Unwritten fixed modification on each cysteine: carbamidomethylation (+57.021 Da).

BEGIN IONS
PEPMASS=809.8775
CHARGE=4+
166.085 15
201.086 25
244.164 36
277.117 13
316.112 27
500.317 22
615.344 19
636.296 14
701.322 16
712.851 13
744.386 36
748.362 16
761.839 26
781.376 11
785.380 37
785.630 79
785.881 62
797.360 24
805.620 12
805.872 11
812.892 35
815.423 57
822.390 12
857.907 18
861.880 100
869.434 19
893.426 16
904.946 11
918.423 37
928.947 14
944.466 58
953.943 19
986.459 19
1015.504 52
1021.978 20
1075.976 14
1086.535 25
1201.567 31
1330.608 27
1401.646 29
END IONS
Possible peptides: {"KELS[Phospho]AEKEAQADAAAEIAEDAAEAEDAGKPK": "99%"}
PTMs: phosphorylation on S4; Calculated monoisotopic mass: 3235.4769 Da; Mass error: +1.2 ppm; Intensity explained: 95%; Bond coverage: 18 of 30; Neutral mass: 3235.481 Da
Peak annotations:
861.880  b16(2+)
785.630  parent-H3PO4(4+)+i
785.881  parent-H3PO4(4+)+2i
944.466  y9
815.423  y8
1015.504  y10
785.380  parent-H3PO4(4+)
918.423  b17(2+)
244.164  y2
744.386  y7
812.892  b16-H3PO4(2+)
1201.567  y12
1401.646  y14
1330.608  y13
316.112  int(AED)
761.839  b14(2+)
1086.535  y11
201.086  int(AE)
797.360  b15(2+)
500.317  y5
1021.978  y21(2+)
615.344  y6
986.459  y20(2+)
953.943  b18(2+)
869.434  b17-H3PO4(2+)
857.907  y17(2+)
893.426  y18(2+)
701.322  y14(2+)
1075.976  b20(2+)
928.947  y19(2+)
636.296  b18(3+)
712.851  b14-H3PO4(2+)
822.390  y16(2+)
805.620  parent-NH3(4+)
805.872  parent-NH3(4+)+i
904.946  b18-H3PO4(2+)

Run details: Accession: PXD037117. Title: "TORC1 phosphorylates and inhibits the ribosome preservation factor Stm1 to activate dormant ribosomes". Species in the dataset: Saccharomyces cerevisiae and Homo sapiens. Sample conditions: extract: phosphopeptides (Fe(III)-IMAC enrichment). The mass spectrometer was Orbitrap Fusion Lumos.